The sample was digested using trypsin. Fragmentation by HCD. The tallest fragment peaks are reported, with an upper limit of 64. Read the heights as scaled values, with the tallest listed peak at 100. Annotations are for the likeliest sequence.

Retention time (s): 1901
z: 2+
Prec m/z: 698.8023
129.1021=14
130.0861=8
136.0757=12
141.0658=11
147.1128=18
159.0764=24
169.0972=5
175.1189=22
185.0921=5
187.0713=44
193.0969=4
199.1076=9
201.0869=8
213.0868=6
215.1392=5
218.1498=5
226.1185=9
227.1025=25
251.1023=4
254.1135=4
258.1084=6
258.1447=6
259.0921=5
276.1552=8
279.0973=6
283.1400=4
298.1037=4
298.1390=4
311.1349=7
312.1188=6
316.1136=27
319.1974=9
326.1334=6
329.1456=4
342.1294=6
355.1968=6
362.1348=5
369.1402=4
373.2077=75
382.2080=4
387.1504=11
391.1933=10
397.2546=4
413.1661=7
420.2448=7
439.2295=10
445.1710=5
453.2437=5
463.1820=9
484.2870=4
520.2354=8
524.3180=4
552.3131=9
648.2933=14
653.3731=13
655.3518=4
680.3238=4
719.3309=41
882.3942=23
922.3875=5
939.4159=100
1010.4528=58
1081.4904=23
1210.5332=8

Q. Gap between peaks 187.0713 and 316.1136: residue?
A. The two peaks differ by 129.0423; this matches glutamate (E), residue mass 129.0426.

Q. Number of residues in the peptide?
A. The peptide is 13 residues long.

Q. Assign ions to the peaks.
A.
175.12 y1+ +R
391.19 y3+ +SQ(deam)
520.24 y4+ +E
648.29 y5+ +Q
719.33 y6+ +A
882.39 y7+ +Y
939.42 y8+ +G
1010.45 y9+ +A
1081.49 y10+ +A
1210.53 y11+ +E
187.07 b2+ +GE
316.11 b3+ +E
387.15 b4+ +A
922.39 y8-NH3+
298.10 b3-H2O+
369.14 b4-H2O+
159.08 a2+
201.09 int. EA
258.11 int. QE
259.09 int. EE
311.13 int. AQE-H2O
329.15 int. AQE
136.08 immonium Y

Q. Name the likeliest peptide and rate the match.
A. GEEAAGYAQESQ(deam)R, 99%